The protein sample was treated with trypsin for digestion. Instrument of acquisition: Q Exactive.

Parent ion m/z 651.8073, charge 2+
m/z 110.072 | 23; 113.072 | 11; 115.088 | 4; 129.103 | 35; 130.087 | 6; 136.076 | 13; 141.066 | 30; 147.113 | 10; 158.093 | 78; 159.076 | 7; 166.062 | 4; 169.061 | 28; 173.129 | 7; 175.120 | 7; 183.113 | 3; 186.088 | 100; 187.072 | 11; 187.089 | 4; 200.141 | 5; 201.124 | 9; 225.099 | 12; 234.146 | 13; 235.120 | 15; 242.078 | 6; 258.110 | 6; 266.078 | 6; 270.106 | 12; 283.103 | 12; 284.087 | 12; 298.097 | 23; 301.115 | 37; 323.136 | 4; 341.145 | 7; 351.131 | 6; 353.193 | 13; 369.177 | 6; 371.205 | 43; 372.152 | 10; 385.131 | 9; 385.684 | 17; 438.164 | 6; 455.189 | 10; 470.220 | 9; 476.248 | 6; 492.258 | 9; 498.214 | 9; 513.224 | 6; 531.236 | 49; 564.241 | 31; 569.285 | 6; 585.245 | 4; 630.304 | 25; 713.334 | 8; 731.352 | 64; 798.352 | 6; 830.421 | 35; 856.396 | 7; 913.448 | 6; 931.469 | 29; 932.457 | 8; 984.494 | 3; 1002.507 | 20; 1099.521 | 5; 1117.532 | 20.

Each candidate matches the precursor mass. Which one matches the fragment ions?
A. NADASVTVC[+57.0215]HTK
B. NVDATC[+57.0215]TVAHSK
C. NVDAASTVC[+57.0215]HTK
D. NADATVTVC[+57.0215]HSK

It's D: NADATVTVC[+57.0215]HSK. The b and y ion matches total 7 for A, 3 for B, 1 for C and 13 for D.

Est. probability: 99%
Ions assigned: 110.072 imm. H, 129.103 y1-H2O, 130.087 y1-NH3, 147.113 y1, 158.093 a2, 159.076 int(AD-CO), 169.061 b2-NH3, 173.129 int(TV-CO), 183.113 int(TV-H2O), 186.088 b2, 187.072 int(AD), 187.089 b2 13C, 201.124 int(TV), 225.099 int(HS), 234.146 y2, 258.110 int(ADA), 283.103 b3-H2O, 284.087 b3-NH3, 298.097 int(C[+57.0215]H), 301.115 b3, 353.193 y3-H2O, 371.205 y3, 372.152 b4, 385.131 int(C[+57.0215]HS), 455.189 b5-H2O, 498.214 int(TVC[+57.0215]H), 513.224 y4-H2O, 531.236 y4, 630.304 y5, 731.352 y6, 830.421 y7, 931.469 y8, 984.494 y9-H2O, 1002.507 y9, 1099.521 y10-H2O, 1117.532 y10